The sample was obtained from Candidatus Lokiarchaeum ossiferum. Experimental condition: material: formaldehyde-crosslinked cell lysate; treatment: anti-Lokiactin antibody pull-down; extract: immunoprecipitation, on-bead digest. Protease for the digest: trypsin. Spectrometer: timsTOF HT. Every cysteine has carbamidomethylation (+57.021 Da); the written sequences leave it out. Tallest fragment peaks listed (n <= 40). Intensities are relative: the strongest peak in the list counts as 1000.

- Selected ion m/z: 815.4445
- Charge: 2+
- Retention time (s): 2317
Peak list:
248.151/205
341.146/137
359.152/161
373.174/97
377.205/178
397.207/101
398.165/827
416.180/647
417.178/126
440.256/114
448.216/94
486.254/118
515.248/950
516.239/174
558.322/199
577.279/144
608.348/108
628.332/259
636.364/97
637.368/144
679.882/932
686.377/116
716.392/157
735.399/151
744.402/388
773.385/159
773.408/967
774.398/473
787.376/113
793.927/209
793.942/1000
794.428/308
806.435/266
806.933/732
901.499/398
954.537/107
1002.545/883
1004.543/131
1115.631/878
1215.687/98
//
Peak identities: y3 (377.21) | y5 (577.28) | y7 (773.41) | y8 (901.50) | y9 (1002.55) | y10 (1115.63) | y10²⁺ (558.32) | y12²⁺ (636.36) | y13²⁺ (679.88) | y14²⁺ (744.40) | b3 (359.15) | b4 (416.18) | b5 (515.25) | b6 (628.33) | b9 (954.54) | y14-H2O²⁺ (735.40) | b3-H2O (341.15) | b4-H2O (398.17) | prec-H2O²⁺ (806.44) | prec-NH3²⁺ (806.93) | internal-ESGV (373.17) | internal-PVEA (397.21)
Sequence: (+43.01)-VESGVLTKPVEAETK
Estimated probability: 0.90
Modified residues: carbamylation on the N-terminus
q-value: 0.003
Observed mass: 1628.874 Da
Residues the ladder does not order: E11-A12, E13-K15